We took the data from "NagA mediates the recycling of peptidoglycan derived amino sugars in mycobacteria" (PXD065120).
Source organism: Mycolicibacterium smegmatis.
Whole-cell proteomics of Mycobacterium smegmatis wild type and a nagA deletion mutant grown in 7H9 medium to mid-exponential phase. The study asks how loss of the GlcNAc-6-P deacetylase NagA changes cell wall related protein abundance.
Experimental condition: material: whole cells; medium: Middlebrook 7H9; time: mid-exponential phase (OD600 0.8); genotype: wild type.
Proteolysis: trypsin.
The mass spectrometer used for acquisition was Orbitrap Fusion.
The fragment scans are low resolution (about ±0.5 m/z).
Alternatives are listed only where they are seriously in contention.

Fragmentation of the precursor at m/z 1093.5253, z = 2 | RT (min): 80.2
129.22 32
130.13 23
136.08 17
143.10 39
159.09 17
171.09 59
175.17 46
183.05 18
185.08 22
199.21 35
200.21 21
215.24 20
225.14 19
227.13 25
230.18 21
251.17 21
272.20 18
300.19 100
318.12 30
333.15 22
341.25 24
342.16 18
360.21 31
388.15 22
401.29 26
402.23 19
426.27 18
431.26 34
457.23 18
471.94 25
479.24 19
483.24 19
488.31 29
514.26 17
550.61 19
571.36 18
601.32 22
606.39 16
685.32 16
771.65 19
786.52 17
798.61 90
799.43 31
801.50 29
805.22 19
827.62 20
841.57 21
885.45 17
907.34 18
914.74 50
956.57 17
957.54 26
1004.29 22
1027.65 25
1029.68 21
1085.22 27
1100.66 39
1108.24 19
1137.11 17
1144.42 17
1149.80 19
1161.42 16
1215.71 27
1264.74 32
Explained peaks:
ion	m/z
y3	360.21
y4	488.31
y5	601.32
y7	801.50
y8	914.74
y9	1029.68
y10	1100.66
y11	1215.71
b2	171.09
b3	300.19
b4	431.26
a2	143.10
a3	272.20
Y immonium	136.08
Peptide call: AVEMFYDDDADLSIIQGRK
Chance of being right: 0.99
Molecular formula: C95H148N24O33S | Error: -0.0 ppm | Intensity explained: 31% | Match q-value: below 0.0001 | Protein match: Ketol-acid reductoisomerase (NADP(+)) (ilvC, A0QUX8) | Protein positions: 2-20 | Order taken from the database: A1-V2, F5-D8, S13-I14, G17-K19